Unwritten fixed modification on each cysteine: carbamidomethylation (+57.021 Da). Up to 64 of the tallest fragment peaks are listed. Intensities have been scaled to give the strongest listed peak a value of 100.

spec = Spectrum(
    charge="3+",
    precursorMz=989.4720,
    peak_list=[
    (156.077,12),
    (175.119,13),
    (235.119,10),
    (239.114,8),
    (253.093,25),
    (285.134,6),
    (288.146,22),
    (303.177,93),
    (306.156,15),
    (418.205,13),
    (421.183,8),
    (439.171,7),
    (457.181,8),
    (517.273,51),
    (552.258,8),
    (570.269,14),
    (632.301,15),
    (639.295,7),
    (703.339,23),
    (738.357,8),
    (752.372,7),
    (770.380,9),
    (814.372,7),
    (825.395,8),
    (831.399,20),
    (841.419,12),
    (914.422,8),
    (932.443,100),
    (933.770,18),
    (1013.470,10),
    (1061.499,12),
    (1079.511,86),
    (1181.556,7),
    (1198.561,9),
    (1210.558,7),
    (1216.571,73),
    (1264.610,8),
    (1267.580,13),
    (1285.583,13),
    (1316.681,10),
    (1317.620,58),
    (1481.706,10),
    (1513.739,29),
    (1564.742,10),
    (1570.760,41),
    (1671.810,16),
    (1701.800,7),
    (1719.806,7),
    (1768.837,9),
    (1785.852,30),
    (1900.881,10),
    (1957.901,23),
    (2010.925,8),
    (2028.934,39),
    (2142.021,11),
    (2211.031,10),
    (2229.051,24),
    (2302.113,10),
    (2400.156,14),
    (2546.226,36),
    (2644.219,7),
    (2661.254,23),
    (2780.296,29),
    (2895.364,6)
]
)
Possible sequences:
1) APHN[Deamidated]GFLSLAGDNTGPVTHFTQADVDAGR (confident, 98%)
Modifications: deamidation on N4; Matched intensity: 84%; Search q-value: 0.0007; Precursor neutral mass: 2965.394 Da; Order taken from the database: P2-H3, G5-L7, P16-V17, A27-G28
Assignments: 175.119 is y1, 235.119 is internal PH, 239.114 is internal TH, 253.093 is internal HN[Deamidated], 285.134 is internal HF, 288.146 is b3-H2O, 303.177 is y3, 306.156 is b3, 418.205 is y4, 421.183 is b4, 457.181 is internal HN[Deamidated]GF, 517.273 is y5, 632.301 is y6, 639.295 is b13-H2O(2+), 703.339 is y7, 738.357 is b7, 814.372 is y8-NH3, 825.395 is b8, 831.399 is y8, 932.443 is y9, 1061.499 is y10-H2O, 1079.511 is y10, 1181.556 is b12, 1198.561 is y11-H2O, 1216.571 is y11, 1264.610 is y25-H2O(2+), 1317.620 is y12, 1513.739 is y14, 1570.760 is y15, 1671.810 is y16, 1768.837 is y17-NH3, 1785.852 is y17, 1900.881 is y18, 1957.901 is y19, 2010.925 is y20-H2O, 2028.934 is y20, 2142.021 is y21, 2211.031 is y22-H2O, 2229.051 is y22, 2546.226 is y25, 2644.219 is y26-NH3, 2661.254 is y26, 2780.296 is y27-H2O, 2895.364 is y28

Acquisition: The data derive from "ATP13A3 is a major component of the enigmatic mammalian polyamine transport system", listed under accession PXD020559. Organism(s): Cricetulus griseus. Recorded for this sample: strain: CHO cells; material: cells; extract: membrane fraction. The protease here was trypsin. Spectra from Q Exactive HF. Where isotope peaks gave a fragment's charge, it was converted to its singly charged m/z.